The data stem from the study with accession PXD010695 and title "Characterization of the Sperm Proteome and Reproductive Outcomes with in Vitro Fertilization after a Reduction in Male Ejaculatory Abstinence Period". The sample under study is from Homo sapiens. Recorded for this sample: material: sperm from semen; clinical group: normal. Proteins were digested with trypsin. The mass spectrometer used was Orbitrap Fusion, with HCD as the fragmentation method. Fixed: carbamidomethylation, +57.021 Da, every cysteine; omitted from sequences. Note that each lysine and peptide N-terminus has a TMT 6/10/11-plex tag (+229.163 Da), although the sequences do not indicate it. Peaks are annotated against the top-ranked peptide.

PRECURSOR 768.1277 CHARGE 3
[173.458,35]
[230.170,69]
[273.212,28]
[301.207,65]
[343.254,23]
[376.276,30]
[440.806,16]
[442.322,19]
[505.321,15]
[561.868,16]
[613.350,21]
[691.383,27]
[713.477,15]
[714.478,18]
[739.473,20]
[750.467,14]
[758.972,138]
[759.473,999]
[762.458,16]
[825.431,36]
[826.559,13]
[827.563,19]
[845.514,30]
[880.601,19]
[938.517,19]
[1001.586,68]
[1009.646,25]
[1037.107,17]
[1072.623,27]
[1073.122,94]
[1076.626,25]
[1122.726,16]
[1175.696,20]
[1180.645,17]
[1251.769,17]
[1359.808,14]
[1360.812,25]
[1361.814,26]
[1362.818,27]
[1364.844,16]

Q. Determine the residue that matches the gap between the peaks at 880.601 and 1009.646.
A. The step is 129.045; glutamate (E) has residue mass 129.043 and matches it.

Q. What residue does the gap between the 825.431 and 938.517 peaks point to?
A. A gap of 113.086 fits leucine or isoleucine (L/I), residue mass 113.084.

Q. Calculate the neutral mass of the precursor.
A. In daltons, 2301.361, from (m/z − 1.00728) × 3.

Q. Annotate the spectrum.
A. 230.170 (tag ion), 1001.586 (y13++), 301.207 (b1), 825.431 (b6), 845.514 (y10++), 376.276 (y1), 273.212 (a1), 1009.646 (y4), 613.350 (b4), 739.473 (y8++), 880.601 (y3), 938.517 (b7), 1251.769 (y6), 1180.645 (b9), 561.868 (y5++), 1364.844 (y7), 440.806 (y3++), 1122.726 (y5), 505.321 (y4++)

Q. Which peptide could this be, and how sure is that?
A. APNTPDILEIEFKK, 0.99